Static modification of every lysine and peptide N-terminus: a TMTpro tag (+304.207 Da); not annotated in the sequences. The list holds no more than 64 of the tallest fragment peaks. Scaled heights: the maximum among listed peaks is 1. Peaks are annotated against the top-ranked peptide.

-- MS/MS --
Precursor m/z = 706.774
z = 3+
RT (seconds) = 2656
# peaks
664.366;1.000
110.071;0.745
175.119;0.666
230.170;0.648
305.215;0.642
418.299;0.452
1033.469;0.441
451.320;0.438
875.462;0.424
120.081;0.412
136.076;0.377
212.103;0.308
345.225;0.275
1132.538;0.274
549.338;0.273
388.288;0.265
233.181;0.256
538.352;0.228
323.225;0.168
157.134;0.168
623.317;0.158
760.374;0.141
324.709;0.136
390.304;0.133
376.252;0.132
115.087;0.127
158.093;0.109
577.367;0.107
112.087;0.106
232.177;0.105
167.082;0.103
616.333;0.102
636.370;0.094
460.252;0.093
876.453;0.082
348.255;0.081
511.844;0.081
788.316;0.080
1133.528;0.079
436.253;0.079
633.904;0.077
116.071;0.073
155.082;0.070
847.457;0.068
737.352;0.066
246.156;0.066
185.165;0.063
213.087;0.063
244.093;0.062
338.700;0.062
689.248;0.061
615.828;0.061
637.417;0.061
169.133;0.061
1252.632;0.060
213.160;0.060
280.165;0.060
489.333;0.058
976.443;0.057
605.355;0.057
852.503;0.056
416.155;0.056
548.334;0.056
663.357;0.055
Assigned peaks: {"y_1 +K": 451.32, "y_2 +S": 538.35, "y_3 +V": 637.42, "y_5 +NT": 852.50, "b_1 +A": 376.25, "b_4(2+) +KLT": 511.84, "b_5(2+) +M": 577.37, "b_6(2+) +L": 633.90, "a_1": 348.26, "whole tag": 305.22}
Candidate peptides:
1) AKLTMLNTVSK (probable)
Share of listed intensity explained: 16%
Bonds covered: 7 of 10
Protein: Endophilin-A2 (SH3GL1, Q99961)
Species: Homo sapiens
Precursor neutral mass: 2117.300 Da
Stretches of unproven order: K2-T4, N7-T8

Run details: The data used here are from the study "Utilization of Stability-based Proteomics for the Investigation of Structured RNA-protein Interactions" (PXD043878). Organism of origin: Homo sapiens. The sample: strain: LNCaP; material: nuclear lysate. Enzyme used for proteolysis: trypsin. Instrument = Orbitrap Exploris 480; fragmentation = HCD.